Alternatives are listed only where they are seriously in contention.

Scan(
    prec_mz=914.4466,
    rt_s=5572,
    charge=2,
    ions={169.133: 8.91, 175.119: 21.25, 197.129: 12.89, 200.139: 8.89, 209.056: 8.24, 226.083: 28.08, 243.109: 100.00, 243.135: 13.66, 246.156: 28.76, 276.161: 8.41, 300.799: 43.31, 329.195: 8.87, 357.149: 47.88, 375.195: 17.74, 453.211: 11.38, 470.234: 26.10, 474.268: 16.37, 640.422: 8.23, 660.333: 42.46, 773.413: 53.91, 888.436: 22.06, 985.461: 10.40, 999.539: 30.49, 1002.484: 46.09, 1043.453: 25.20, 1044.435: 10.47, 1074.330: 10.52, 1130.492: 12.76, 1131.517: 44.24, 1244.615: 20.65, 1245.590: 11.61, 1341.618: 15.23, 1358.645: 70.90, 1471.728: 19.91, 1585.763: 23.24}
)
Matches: {"NQNINLENN(deam)LGEVEAR": "very strong"}
Elemental formula: C74H122N24O30
Error: +1.5 ppm
Matched intensity: 77%
Backbone bonds with an ion: 13 of 15
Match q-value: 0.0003
Protein's organism: Rattus norvegicus
Fragment annotation: 175.119 is y1 +R, 246.156 is y2 +A, 375.195 is y3 +E, 474.268 is y4 +V, 660.333 is y6 +GE, 773.413 is y7 +L, 888.436 is y8 +N(deam), 1002.484 is y9 +N, 1131.517 is y10 +E, 1244.615 is y11 +L, 1358.645 is y12 +N, 1471.728 is y13 +I, 1585.763 is y14 +N, 243.109 is b2 +NQ, 357.149 is b3 +N, 470.234 is b4 +I, 985.461 is y9-NH3, 1341.618 is y12-NH3, 226.083 is b2-NH3, 453.211 is b4-NH3, 243.135 is internal-LE

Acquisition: Sample source (organism): Rattus norvegicus. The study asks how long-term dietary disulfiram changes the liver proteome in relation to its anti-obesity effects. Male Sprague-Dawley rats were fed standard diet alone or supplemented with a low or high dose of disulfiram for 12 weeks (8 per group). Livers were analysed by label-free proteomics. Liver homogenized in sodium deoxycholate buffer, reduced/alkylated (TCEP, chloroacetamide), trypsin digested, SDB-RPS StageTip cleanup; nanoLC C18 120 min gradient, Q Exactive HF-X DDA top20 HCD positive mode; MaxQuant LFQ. enzyme=trypsin. Tandem mass spectra were obtained by HCD.